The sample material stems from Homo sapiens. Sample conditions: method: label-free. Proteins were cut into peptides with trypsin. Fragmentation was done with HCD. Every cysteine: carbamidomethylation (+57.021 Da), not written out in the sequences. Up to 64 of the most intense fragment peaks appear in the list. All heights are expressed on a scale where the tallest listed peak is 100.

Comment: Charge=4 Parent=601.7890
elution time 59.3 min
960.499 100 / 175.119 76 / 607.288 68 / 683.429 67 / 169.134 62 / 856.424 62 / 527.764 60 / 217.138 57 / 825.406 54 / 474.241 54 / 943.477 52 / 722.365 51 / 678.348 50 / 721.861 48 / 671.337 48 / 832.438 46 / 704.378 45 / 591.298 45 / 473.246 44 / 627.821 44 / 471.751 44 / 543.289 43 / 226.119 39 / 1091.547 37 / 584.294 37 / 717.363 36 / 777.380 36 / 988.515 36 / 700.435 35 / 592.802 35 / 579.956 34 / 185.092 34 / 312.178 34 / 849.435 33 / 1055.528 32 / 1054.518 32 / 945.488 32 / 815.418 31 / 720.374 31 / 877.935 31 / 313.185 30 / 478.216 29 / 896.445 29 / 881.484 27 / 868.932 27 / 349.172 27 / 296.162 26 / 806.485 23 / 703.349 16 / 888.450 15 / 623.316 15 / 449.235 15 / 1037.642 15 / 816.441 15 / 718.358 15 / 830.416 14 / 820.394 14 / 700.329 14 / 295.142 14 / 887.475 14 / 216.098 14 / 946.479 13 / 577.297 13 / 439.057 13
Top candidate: SGFSSPSPSQTSSLGTAFTQHHR (prob. 99%)
Theoretical neutral mass: 2403.1203 Da
Error: +2.7 ppm
Intensity explained: 30%
Bonds covered: 12 of 22
Protein's organism: Homo sapiens
Labelled peaks:
- 175.119: y1 +R
- 312.178: y2 +H
- 449.235: y3 +H
- 577.297: y4 +Q
- 678.348: y5 +T
- 825.406: y6 +F
- 896.445: y7 +A
- 1054.518: y9 +GT
- 527.764: y9^2+
- 627.821: y11^2+ +SL
- 671.337: y12^2+ +S
- 721.861: y13^2+ +T
- 877.935: y16^2+ +PSQ
- 777.380: y14-17^2+
- 820.394: y15-18^2+
- 868.932: y16-18^2+
- 722.365: y13^2+ isotope
- 1055.528: y9 isotope